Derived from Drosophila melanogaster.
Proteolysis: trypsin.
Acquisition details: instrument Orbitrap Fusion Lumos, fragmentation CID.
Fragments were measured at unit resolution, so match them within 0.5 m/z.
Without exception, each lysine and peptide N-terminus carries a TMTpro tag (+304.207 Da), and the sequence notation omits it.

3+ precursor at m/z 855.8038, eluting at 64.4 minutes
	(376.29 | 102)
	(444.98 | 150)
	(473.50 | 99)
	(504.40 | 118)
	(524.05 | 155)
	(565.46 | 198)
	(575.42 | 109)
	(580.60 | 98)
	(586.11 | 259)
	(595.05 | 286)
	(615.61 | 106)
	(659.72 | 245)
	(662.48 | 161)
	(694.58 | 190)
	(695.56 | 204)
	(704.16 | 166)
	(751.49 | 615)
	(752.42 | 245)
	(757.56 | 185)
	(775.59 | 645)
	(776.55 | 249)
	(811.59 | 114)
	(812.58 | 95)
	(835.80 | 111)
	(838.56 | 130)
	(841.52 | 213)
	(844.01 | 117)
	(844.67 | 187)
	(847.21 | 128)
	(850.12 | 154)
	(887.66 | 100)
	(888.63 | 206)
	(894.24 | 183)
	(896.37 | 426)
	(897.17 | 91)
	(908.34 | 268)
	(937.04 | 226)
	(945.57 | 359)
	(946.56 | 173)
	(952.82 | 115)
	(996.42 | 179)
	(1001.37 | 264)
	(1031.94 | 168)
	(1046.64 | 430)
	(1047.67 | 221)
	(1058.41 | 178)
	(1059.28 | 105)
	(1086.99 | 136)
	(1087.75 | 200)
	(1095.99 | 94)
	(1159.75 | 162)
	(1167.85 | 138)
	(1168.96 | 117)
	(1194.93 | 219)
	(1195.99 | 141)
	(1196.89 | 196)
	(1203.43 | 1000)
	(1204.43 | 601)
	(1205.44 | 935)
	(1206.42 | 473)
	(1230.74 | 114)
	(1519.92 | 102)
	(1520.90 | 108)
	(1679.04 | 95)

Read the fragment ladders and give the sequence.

Precursor m/z 855.8038 at 3+ works out to 2564.390 Da neutral mass.

We read the y series from the C-terminus, starting from water plus a proton (19.018):
y2 565.46: +546.44 = a gap that could be K(+304.21) + N
y3 694.58: +129.12 = E
y4 751.49: +56.91 = G
y5 888.63: +137.14 = H
y6 945.57: +56.94 = G
y7 1046.64: +101.07 = T
y8 1159.75: +113.11 = L/I
y9 1230.74: +70.99 = A
Last y ion to MH+: 1334.66 = an unread stretch

Start at 1.007 (a proton) and follow the b series from the N-terminus:
b1 376.29: +375.28 = A with the terminal +304.21
b2 504.40: +128.11 = Q
b3 575.42: +71.02 = A
b4 662.48: +87.06 = S
b5 775.59: +113.11 = L/I
b? 1087.75: +312.16 = maybe R + R
b? 1519.92: +432.17 = maybe K(+304.21)

Joining the ladders at b 1087.75 and y 1230.74: 247.91 = a gap that could be F + T, or M(+15.99) + T

That gives AQASL<gap 312.16><gap 247.91>ALTGHGE<gap 546.44>; these steps do not settle the rest. L is written for L/I.

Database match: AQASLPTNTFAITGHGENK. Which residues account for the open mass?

- PTN: calculated 312.143, observed 312.16
- TF: calculated 248.116, observed 247.91
- NK(tmtpro): calculated 546.345, observed 546.44
Calculated mass 2564.384 Da; observed 2564.390 Da.

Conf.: near certain
Labelled peaks:
- b1, 376.29
- y5++, 444.98
- y6++, 473.50
- b2, 504.40
- y7++, 524.05
- y2, 565.46
- b3, 575.42
- y8++, 580.60
- b9-H2O++, 586.11
- b9++, 595.05
- b4, 662.48
- y3, 694.58
- b11++, 704.16
- y4, 751.49
- y4 iso1, 752.42
- b5-H2O, 757.56
- b5, 775.59
- b5 iso1, 776.55
- y13-H2O++, 838.56
- precursor-H2O+++, 850.12
- y5, 888.63
- y14++, 896.37
- b15++, 908.34
- y6, 945.57
- y6 iso1, 946.56
- y15++, 952.82
- y16++, 996.42
- b17++, 1001.37
- y17++, 1031.94
- y7, 1046.64
- y7 iso1, 1047.67
- b18++, 1058.41
- b8, 1087.75
- y18++, 1095.99
- y8, 1159.75
- y9, 1230.74
- b12, 1519.92
- b12 iso1, 1520.90